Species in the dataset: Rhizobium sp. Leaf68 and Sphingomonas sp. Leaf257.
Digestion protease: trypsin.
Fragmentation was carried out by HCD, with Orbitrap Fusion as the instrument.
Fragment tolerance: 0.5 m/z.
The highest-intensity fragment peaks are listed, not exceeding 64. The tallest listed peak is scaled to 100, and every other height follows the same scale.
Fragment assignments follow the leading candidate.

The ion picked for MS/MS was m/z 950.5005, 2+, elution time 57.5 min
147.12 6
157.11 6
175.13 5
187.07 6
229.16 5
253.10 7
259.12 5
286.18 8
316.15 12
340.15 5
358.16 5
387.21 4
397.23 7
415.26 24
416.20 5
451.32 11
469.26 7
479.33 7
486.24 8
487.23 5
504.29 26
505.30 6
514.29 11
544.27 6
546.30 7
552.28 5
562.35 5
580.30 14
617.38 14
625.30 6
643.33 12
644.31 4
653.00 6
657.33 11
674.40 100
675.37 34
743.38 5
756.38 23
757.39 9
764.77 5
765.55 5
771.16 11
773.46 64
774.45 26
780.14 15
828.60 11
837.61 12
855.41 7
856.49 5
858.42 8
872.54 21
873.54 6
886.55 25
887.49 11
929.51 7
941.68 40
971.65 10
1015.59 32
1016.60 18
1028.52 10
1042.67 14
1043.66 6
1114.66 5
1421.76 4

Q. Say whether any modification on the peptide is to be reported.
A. No modifications to list.

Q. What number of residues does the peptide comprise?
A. The peptide is 19 residues long.

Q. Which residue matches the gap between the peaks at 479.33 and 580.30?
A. The peaks are 100.97 apart, matching threonine (T) with residue mass 101.05.

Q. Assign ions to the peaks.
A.
m/z 175.13: y1 +R
m/z 546.30: y6
m/z 617.38: y7 +A
m/z 674.40: y8 +G
m/z 773.46: y9 +V
m/z 387.21: y9 2+
m/z 872.54: y10 +V
m/z 971.65: y11 +V
m/z 486.24: y11 2+
m/z 1042.67: y12 +A
m/z 1421.76: y15 +TYD
m/z 780.14: y16 2+ +H
m/z 837.61: y17 2+ +D
m/z 479.33: b4
m/z 580.30: b5 +T
m/z 743.38: b6 +Y
m/z 858.42: b7 +D
m/z 929.51: b8 +A
m/z 1028.52: b9 +V
m/z 157.11: y1-H2O
m/z 415.26: y4-NH3
m/z 657.33: y8-NH3
m/z 756.38: y9-NH3
m/z 855.41: y10-NH3
m/z 771.16: y16-H2O 2+
m/z 828.60: y17-H2O 2+
m/z 562.35: b5-H2O
m/z 451.32: a4
m/z 552.28: a5
m/z 941.68: prec-H2O 2+
m/z 416.20: y4-NH3 isotope
m/z 675.37: y8 isotope
m/z 757.39: y9-NH3 isotope
m/z 774.45: y9 isotope
m/z 873.54: y10 isotope
m/z 1043.66: y12 isotope

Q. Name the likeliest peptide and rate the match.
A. IIDHTYDAVVVGAGGSGLR 99%

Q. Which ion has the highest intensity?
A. You are looking at y8 at m/z 674.40, which corresponds to the last 8 residues (GAGGSGLR), charge 1+.

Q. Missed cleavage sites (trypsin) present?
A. No site was missed.